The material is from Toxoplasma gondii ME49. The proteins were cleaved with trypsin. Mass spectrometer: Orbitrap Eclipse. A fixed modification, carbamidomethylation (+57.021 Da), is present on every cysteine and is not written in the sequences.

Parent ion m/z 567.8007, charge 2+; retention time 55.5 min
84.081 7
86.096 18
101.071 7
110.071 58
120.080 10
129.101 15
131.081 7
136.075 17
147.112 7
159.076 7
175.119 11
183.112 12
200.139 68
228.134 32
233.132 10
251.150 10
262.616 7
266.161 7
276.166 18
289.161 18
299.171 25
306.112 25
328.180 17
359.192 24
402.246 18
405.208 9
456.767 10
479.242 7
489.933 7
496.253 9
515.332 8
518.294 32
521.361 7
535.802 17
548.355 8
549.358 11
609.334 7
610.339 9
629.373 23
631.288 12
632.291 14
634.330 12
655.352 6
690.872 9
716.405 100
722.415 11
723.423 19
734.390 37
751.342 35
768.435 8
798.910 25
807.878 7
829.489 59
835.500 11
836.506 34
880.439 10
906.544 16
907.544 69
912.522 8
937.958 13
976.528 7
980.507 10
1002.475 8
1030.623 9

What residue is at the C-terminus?
Arginine (R).

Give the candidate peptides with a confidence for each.
SAM(+15.99)ISNLLGGR [99%]

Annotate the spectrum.
* 716.405 = y7
* 829.489 = y8
* 306.112 = b3
* 629.373 = y6
* 289.161 = y3
* 402.246 = y4
* 86.096 = immonium L/I
* 535.802 = precursor-CH4SO(2+)
* 175.119 = y1
* 912.522 = y9-CH4SO
* 515.332 = y5
* 976.528 = y9
* 131.081 = a2
* 159.076 = b2
Another precursor seems to contribute: NLALLLHPDK/2 at m/z 567.34, with y1 147.112, b2 228.134, b3 299.171, y3 359.192, y4 496.253, y5 609.334, y6 722.415, y7 835.500, y8 906.544